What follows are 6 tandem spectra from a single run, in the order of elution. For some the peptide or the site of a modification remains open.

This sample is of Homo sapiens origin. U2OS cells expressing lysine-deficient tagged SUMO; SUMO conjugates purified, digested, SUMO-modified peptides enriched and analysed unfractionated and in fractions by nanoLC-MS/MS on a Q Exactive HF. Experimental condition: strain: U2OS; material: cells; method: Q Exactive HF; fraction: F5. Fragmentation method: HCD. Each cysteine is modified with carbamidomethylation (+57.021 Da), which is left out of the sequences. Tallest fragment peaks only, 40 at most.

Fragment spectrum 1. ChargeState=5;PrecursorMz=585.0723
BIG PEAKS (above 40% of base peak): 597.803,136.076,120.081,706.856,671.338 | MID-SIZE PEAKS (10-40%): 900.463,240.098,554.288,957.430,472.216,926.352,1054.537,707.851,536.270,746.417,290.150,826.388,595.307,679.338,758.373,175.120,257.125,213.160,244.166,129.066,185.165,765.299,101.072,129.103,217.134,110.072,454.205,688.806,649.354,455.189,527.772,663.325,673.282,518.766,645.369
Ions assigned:
y_1 +R 175.120
y_4 +SHH 536.270
y_5 +L 649.354
y_10^2+ 554.288
y_11^2+ +S 597.803
y_12^2+ +F 671.338
y_13^2+ +A 706.856
immonium Q 101.072
immonium H 110.072
immonium F 120.081
Putative peptide: TGEKPFECSQCGKAFSGSSNLLSHHR
Probability: 90%
Modified residues: only the fixed ones
Cleavages seen: 7 of 25
Protein: Zinc finger protein 544 (ZNF544, Q6NX49)
Taxon: Homo sapiens
Order taken from the database: T1-K13, G17-L21, S23-H25

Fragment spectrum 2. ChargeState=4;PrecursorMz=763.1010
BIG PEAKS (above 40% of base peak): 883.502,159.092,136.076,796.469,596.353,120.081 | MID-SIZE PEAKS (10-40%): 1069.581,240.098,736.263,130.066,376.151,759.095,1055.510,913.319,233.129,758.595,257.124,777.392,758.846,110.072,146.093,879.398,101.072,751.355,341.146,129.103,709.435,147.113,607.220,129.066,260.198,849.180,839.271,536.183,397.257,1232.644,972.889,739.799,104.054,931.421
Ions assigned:
y_1 +K 147.113
y_2 +L 260.198
y_3 +H 397.257
y_5 +AQ 596.353
y_6 +L 709.435
y_7 +S 796.469
y_8 +S 883.502
y_9 +W 1069.581
y_10 +Y 1232.644
y_13^2+ +SFS 777.392
y_1-H2O 129.103
parent-H2O^4+ 758.595
parent-NH3^4+ 758.846
PYD internal 376.151
PYDC internal 536.183
PYDCA internal 607.220
PYDCAE internal 736.263
immonium Q 101.072
immonium H 110.072
immonium F 120.081
immonium Y 136.076
immonium W 159.092
parent-NH3^4+ isotope 759.095
Putative peptide: TGEKPYDCAECGKSFSYWSSLAQHLK
Probability: 90%
Modified residues: only the fixed ones
Cleavages seen: 10 of 25
Protein: Zinc finger protein 184 (ZNF184, Q99676)
Taxon: Homo sapiens
Order taken from the database: T1-K13, S14-S16, A22-Q23

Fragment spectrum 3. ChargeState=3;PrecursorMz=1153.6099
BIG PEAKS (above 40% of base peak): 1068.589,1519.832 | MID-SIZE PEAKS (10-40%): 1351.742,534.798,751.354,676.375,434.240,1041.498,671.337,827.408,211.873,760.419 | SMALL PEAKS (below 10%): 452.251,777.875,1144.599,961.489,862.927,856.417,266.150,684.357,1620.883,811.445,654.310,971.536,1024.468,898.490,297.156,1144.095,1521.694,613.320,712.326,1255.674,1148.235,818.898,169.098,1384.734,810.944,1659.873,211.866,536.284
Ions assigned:
y_9 971.536
y_10 +P 1068.589
y_10^2+ 534.798
y_13 +PSV 1351.742
y_15 +PA 1519.832
y_15^2+ 760.419
y_16 +T 1620.883
y_16^2+ 810.944
b_10-H2O 1024.468
PA internal 169.098
PAP internal 266.150
PAPSV internal 452.251
PSSELV internal 613.320
y_16^2+ isotope 811.445
Putative peptide: (ac)-ESVANVNANTPSSELVALTPAPSVPPPTLAMVSR
Probability: 60%

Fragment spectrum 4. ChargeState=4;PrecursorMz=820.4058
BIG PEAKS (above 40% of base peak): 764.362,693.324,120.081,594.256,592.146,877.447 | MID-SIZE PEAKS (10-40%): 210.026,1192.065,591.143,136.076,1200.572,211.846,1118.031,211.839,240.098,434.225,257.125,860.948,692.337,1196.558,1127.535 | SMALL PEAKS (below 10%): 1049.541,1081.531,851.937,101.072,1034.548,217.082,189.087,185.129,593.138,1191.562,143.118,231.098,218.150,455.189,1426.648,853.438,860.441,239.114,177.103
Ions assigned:
y_2 +AK 218.150
y_4 +SE 434.225
y_5 +C 594.256
y_6 +V 693.324
y_7 +A 764.362
y_8 +L 877.447
y_10 +GF 1081.531
y_11 +D 1196.558
y_13 +TE 1426.648
LA internal 185.129
DT-CO internal 189.087
DT internal 217.082
TE internal 231.098
immonium F 120.081
immonium Y 136.076
Putative peptide: FLGRDTYGVRPLFKAMTEDGFLAVCSEAK
Probability: 90%
Modified residues: only the fixed ones
Cleavages seen: 9 of 28
Protein: Asparagine synthetase [glutamine-hydrolyzing] (ASNS, P08243)
Taxon: Homo sapiens
Order taken from the database: F1-M16, T17-E18, G20-F21, S26-E27, A28-K29

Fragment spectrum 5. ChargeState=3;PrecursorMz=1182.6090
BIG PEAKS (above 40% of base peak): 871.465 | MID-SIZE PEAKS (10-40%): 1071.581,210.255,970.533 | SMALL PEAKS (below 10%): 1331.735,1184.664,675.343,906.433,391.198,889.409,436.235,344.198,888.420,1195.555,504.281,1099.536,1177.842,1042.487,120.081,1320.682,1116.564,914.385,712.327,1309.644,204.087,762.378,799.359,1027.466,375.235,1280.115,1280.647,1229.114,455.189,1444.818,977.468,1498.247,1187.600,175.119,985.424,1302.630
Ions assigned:
y_1 +R 175.119
y_3 +SL 375.235
y_4 +E 504.281
y_7 +GGG 675.343
y_9 +PV 871.465
y_9^2+ 436.235
y_10 +V 970.533
y_11 +T 1071.581
y_12 +L 1184.664
y_13 +F 1331.735
y_14 +I 1444.818
b_21-NH3^2+ 1099.536
IYN internal 391.198
immonium F 120.081
Putative peptide: (ac)-AGERIYNISGNGSPLADSKEIFLTVPVGGGESLR
Probability: 90%
Modified residues: acetylation on the N-terminus
Cleavages seen: 10 of 33
Protein: Borealin (CDCA8, Q53HL2)
Taxon: Homo sapiens
Order taken from the database: A1-E20, P26-V27, S32-L33

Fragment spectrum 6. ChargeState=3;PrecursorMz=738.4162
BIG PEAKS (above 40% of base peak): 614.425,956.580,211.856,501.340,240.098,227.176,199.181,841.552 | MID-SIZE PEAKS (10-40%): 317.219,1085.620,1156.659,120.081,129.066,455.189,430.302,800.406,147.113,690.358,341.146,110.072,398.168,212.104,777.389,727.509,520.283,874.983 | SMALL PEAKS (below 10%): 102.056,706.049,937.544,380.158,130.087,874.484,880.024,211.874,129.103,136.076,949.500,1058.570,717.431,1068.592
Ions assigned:
y_1 +K 147.113
y_3 +GL 317.219
y_4 +L 430.302
y_5 +A 501.340
y_6 +L 614.425
y_7 +L 727.509
y_8 +N 841.552
y_9 +D 956.580
y_10 +E 1085.620
y_11 +A 1156.659
b_3 +PQD 341.146
y_1-H2O 129.103
y_1-NH3 130.087
y_10-NH3 1068.592
LL-CO internal 199.181
LL internal 227.176
immonium E 102.056
immonium F 120.081
Putative peptide: PQDKIVFTKAEDNLLALGLK
Probability: 90%
Modified residues: none
Cleavages seen: 11 of 19
Protein: GON-4-like protein (GON4L, Q3T8J9)
Taxon: Homo sapiens
Order taken from the database: P1-D3, K4-K9, G18-L19